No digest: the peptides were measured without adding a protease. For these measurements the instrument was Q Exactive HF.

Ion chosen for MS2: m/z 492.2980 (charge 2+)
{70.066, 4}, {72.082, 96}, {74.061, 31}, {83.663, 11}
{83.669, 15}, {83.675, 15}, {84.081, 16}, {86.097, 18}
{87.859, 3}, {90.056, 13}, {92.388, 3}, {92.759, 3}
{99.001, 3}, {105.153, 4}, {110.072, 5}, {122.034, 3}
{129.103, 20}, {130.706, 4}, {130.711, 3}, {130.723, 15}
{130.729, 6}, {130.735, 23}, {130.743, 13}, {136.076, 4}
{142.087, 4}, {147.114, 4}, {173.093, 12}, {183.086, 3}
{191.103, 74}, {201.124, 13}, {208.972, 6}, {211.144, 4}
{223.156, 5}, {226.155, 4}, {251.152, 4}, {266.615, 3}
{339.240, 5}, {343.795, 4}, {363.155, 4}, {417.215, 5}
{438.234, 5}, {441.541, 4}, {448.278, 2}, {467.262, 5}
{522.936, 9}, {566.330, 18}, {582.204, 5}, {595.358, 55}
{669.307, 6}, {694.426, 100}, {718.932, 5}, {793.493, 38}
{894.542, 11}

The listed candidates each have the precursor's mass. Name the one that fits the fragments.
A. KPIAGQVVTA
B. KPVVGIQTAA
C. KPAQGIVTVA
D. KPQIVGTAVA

Which one? A, KPIAGQVVTA. The b and y ion matches total 8 for A, 3 for B, 5 for C and 3 for D.

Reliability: 99%
Interpreted peaks: y1 +A at 90.06, y2 +T at 191.10, b2 +KP at 226.16, b3 +I at 339.24, b6 +AGQ at 595.36, b7 +V at 694.43, b8 +V at 793.49, b9 +T at 894.54, y2-H2O at 173.09, int(VT) at 201.12, int(PI) at 211.14, int(PIAGQ) at 467.26, int(PIAGQV) at 566.33, imm P at 70.07, imm V at 72.08, imm T at 74.06, imm K-NH3 at 84.08, imm L/I at 86.10